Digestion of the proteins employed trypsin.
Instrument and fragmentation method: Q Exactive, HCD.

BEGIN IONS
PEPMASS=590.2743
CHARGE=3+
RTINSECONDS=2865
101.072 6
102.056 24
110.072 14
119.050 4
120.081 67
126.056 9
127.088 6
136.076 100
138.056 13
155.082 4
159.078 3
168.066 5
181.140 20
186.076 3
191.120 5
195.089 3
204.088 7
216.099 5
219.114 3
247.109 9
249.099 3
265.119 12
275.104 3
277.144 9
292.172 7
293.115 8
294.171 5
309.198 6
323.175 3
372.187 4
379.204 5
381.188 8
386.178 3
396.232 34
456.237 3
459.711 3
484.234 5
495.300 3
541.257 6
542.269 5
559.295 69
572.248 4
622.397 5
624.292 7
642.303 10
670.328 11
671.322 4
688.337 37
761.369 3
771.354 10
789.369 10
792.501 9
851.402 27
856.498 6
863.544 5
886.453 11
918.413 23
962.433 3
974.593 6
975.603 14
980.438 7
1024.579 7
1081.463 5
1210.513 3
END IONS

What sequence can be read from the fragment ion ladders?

Converting the precursor at m/z 590.2743 (3+) to neutral mass gives 1767.801 Da.

y series (read from the C-terminus; start 19.018, water plus a proton):
y1 181.140: +162.122 = R(+6.02)
y2 309.198: +128.058 = Q
y3 396.232: +87.034 = S
y4 559.295: +163.063 = Y
y5 688.337: +129.042 = E
y6 851.402: +163.065 = Y
y7 980.438: +129.036 = E
Subtract the last y ion from the whole peptide (MH+): 788.37 = a gap of unknown composition

The b ions, taken from the N-terminus, build up from a proton (1.007):
b2 219.114: +218.107 = a gap that fits A + F (order open)
b4 484.234: +265.120 = a gap that fits H + Q (order open)
b5 541.257: +57.023 = G
b6 642.303: +101.046 = T
b7 789.369: +147.066 = F
b8 918.413: +129.044 = E
b10 1210.513: +292.100 = a gap that fits E + Y (order open)

These singly charged ions give only part of the sequence: <218.107><265.120>GTFEYEYSQR[Label:13C(6)].

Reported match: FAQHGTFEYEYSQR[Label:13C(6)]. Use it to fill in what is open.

FA accounts for the 218.107 gap (calc. 218.106).
QH accounts for the 265.120 gap (calc. 265.117).
The whole peptide comes to 1767.795 Da, against 1767.801 measured.

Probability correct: 0.99
Peak annotations: [(181.140, "y1"), (309.198, "y2"), (396.232, "y3"), (559.295, "y4"), (688.337, "y5"), (851.402, "y6"), (980.438, "y7"), (219.114, "b2"), (484.234, "b4"), (541.257, "b5"), (642.303, "b6"), (789.369, "b7"), (918.413, "b8"), (459.711, "b8^2+"), (1210.513, "b10"), (292.172, "y2-NH3"), (379.204, "y3-NH3"), (542.269, "y4-NH3"), (670.328, "y5-H2O"), (962.433, "y7-H2O"), (624.292, "b6-H2O"), (771.354, "b7-H2O"), (191.120, "a2"), (456.237, "a4"), (159.078, "int GT"), (195.089, "int HG"), (216.099, "int SQ"), (265.119, "int EY-CO"), (275.104, "int EY-H2O"), (293.115, "int EY"), (101.072, "imm Q"), (102.056, "imm E"), (110.072, "imm H"), (120.081, "imm F"), (136.076, "imm Y")]